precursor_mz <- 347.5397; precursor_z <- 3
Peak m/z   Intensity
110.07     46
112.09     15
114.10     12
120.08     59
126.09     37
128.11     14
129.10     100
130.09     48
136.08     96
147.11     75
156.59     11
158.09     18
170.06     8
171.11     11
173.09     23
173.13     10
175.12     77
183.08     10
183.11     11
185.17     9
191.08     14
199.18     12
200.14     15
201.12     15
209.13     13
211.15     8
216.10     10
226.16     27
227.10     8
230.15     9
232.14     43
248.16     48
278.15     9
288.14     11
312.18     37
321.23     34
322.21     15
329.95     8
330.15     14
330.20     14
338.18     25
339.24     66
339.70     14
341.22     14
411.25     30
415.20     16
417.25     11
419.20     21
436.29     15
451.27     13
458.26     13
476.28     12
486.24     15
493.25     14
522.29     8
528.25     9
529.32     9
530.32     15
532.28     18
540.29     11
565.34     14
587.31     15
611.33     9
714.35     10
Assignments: y1 147.11; y2 248.16; y4 476.28; b2 226.16; b3 339.24; b4 436.29; b5 565.34; y1-H2O 129.10; y1-NH3 130.09; y2-H2O 230.15; y3-NH3 330.20; y4-H2O 458.26; y5-H2O 587.31; b2-NH3 209.13; b3-H2O 321.23; b3-NH3 322.21
Possible peptides:
* KPLPEEVTK [almost certain, 99%]
Modified residues: none
Backbone bonds with an ion: 6 of 8
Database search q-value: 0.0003
From protein: Methenyltetrahydrofolate synthase domain-containing protein (A0A8R2AK25)
Observed mass: 1039.597 Da

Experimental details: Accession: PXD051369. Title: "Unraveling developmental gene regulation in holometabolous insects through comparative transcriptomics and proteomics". The sample was prepared from Bombyx mori. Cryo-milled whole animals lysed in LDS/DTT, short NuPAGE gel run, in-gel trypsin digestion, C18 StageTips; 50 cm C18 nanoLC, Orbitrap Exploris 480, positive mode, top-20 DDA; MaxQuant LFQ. The sample: material: whole animal; time: egg, freshly laid (white); stage: egg. Protein cleavage by trypsin. Acquisition details: instrument Orbitrap Exploris 480, fragmentation HCD.